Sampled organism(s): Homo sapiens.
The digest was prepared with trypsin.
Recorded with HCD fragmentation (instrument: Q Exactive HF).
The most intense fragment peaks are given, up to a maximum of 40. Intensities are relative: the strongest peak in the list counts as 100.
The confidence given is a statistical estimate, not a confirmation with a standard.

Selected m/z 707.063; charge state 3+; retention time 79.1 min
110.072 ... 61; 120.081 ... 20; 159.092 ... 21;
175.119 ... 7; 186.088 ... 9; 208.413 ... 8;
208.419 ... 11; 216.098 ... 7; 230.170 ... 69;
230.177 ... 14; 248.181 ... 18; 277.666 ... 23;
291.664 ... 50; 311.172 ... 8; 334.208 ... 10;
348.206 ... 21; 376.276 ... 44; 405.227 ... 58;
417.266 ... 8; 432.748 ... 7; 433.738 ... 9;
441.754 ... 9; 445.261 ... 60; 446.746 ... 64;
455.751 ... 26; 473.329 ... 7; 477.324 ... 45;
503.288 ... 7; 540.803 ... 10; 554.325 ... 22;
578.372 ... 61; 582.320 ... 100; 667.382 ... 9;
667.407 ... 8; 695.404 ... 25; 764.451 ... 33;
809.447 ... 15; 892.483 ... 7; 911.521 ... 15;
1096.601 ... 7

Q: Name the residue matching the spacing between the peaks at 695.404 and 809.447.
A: Observed 114.043, residue mass 114.043, matched to asparagine (N).

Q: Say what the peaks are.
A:
y1 +K[TMT6plex]	376.276
y2 +T	477.324
y3 +T	578.372
y4 +W	764.451
y5 +F	911.521
y7 +GQ	1096.601
b2 +[TMT6plex]-SQ	445.261
b3 +H	582.320
b3++	291.664
b4 +I	695.404
b4++	348.206
b5 +N	809.447
b5++	405.227
b6++ +T	455.751
b8++ +LG	540.803
b6-H2O	892.483
b6-H2O++	446.746
b7-H2O++	503.288
a2	417.266
a3	554.325
a4	667.407
internal GQ	186.088
internal NT	216.098
immonium H	110.072
immonium F	120.081
immonium W	159.092
cleaved tag	230.170

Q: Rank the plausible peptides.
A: [TMT6plex]-SQHINTLGQFWTTK[TMT6plex], 0.99

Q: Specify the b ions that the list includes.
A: b2, b3, b4, b5, b6 and b8.

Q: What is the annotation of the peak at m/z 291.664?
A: That's b3++ at m/z 291.664, in other words the first 3 residues (SQH), charge 2+.